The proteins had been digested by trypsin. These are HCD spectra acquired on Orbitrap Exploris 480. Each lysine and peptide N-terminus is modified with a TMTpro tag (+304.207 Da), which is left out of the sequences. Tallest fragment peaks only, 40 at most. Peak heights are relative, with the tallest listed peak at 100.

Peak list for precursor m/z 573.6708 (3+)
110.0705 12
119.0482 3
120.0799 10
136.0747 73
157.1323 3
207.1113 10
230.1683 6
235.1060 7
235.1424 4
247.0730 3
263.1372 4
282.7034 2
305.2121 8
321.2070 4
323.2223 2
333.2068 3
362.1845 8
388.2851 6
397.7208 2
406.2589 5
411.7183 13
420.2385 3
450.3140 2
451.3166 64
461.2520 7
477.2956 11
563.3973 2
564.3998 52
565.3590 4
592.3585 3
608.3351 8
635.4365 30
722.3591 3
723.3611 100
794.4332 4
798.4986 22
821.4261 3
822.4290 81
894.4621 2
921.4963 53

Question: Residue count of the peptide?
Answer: It contains 10 residues.

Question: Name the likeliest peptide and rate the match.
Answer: TAMDVVYALK
Certainty: 0.99
Other candidates: none found

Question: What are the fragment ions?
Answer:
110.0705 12 ?
119.0482 3 ?
120.0799 10 ?
136.0747 73 Y immonium
157.1323 3 ?
207.1113 10 YA-CO internal
230.1683 6 ?
235.1060 7 YA internal
235.1424 4 VY-CO internal
247.0730 3 MD internal
263.1372 4 VY internal
282.7034 2 y2++
305.2121 8 whole tag
321.2070 4 ?
323.2223 2 ?
333.2068 3 ?
362.1845 8 ?
388.2851 6 ?
397.7208 2 ?
406.2589 5 b1+
411.7183 13 ?
420.2385 3 ?
450.3140 2 ?
451.3166 64 y1+
461.2520 7 ?
477.2956 11 b2+
563.3973 2 ?
564.3998 52 y2+
565.3590 4 ?
592.3585 3 ?
608.3351 8 b3+
635.4365 30 y3+
722.3591 3 ?
723.3611 100 b4+
794.4332 4 a5+
798.4986 22 y4+
821.4261 3 ?
822.4290 81 b5+
894.4621 2 ?
921.4963 53 b6+

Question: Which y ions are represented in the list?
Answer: y1, y2, y3 and y4.

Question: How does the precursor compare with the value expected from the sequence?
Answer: With a calculated m/z of 573.6717, the error comes to -1.6 ppm.

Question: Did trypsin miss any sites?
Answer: No missed cleavages.